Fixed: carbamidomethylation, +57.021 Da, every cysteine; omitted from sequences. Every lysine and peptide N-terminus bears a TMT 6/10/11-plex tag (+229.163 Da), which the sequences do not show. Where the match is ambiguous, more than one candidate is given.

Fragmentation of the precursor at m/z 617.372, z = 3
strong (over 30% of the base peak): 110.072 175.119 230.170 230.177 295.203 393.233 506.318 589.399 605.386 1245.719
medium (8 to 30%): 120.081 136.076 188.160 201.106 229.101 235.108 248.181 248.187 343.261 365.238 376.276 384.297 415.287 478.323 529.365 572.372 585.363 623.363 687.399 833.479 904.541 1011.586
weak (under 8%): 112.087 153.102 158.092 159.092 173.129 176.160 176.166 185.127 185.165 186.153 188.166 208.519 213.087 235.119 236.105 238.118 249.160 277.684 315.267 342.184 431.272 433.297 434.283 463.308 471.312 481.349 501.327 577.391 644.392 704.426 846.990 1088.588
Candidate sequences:
1) YIVPMLTVDGKR, almost certain
Molecular formula: C79[13C]8H146N18[15N]2O21S; Calculated monoisotopic mass: 1849.0901 Da; Explained intensity: 60%; From protein: Aldo-keto reductase family 1 member A1 (AKR1A1, P14550); Protein positions: 298-309; Measured neutral mass: 1849.094 Da; Order not shown by the fragments: P4-M5, T7-V8, G10-K11
Annotation: R-NH3 immonium (112.09), Y immonium (136.08), y1-NH3 (158.09), y1 (175.12), internal PM-CO (201.11), internal PM (229.10), whole tag (230.17), y3++ (295.20), internal PML (342.18), a1 (365.24), b1 (393.23), internal GK (415.29), a2 (478.32), b2 (506.32), y3-NH3 (572.37), a3 (577.39), y3 (589.40), b3 (605.39), y9++ (623.36), y4-NH3 (687.40), y4 (704.43), b5 (833.48), y6 (904.54), y9 (1245.72)

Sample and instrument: The biological source of the sample is Homo sapiens. Sample details: run type: fraction series; material: cells; fraction: 8. Digestion: trypsin. Spectra were recorded on Q Exactive HF using HCD fragmentation.